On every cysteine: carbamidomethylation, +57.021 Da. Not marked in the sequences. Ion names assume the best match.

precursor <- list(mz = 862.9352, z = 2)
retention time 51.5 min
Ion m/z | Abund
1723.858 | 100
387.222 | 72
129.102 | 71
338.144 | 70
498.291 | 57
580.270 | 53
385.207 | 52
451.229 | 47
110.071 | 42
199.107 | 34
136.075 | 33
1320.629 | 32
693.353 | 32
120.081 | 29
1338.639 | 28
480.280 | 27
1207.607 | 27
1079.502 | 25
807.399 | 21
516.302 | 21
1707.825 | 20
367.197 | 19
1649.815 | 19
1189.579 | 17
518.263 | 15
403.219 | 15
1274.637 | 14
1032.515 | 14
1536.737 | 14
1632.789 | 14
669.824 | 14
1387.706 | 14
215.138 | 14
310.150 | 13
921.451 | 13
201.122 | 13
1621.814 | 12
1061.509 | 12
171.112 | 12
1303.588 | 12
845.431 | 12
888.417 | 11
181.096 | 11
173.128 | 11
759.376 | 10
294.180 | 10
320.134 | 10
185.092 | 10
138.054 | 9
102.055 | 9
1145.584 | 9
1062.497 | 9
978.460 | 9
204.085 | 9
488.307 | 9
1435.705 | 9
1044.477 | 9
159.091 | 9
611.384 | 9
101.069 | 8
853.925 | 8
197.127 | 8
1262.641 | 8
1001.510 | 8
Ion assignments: 387.222 = y4+, 518.263 = y5+ +M, 1032.515 = y10+, 1145.584 = y11+ +L, 1274.637 = y12+ +E, 1387.706 = y13+ +L, 338.144 = b3+ +(ac)-ASH, 451.229 = b4+ +L, 580.270 = b5+ +E, 693.353 = b6+ +L, 807.399 = b7+ +N, 921.451 = b8+ +N, 978.460 = b9+ +G, 1079.502 = b10+ +T, 1207.607 = b11+ +K, 1338.639 = b12+ +M, 669.824 = b12++, 1435.705 = b13+ +P, 1536.737 = b14+ +T, 1649.815 = b15+ +L, 171.112 = y2-H2O+, 320.134 = b3-H2O+, 1061.509 = b10-H2O+, 1189.579 = b11-H2O+, 1320.629 = b12-H2O+, 1632.789 = b15-NH3+, 310.150 = a3+, 853.925 = precursor-H2O++, 181.096 = int(PT-H2O), 197.127 = int(TL-H2O), 199.107 = int(PT), 215.138 = int(TL), 102.055 = immonium E, 110.071 = immonium H
Peptide candidates: {"(ac)-ASHLELNNGTKMPTLG": "near certain"}
PTMs: acetylation on the N-terminus
Elemental formula: C73H121N21O25S
Precursor mass error: -0.3 ppm
Share of listed intensity explained: 54%
Bond coverage: 13 of 15
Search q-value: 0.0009
Protein: Aldo-keto reductase family 1 member B1 (Akr1b1, P45376)
Location: 2-17
Taxon: Mus musculus
Measured neutral mass: 1723.856 Da
Order taken from the database: A1-H3

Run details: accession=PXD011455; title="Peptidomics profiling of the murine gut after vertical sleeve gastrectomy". The biological source of the sample is Mus musculus. Sample details: extract: 80% acetonitrile supernatant, HLB solid phase extraction, reduced and alkylated peptides. No protease step here; the peptides were measured undigested. The data come from Q Exactive.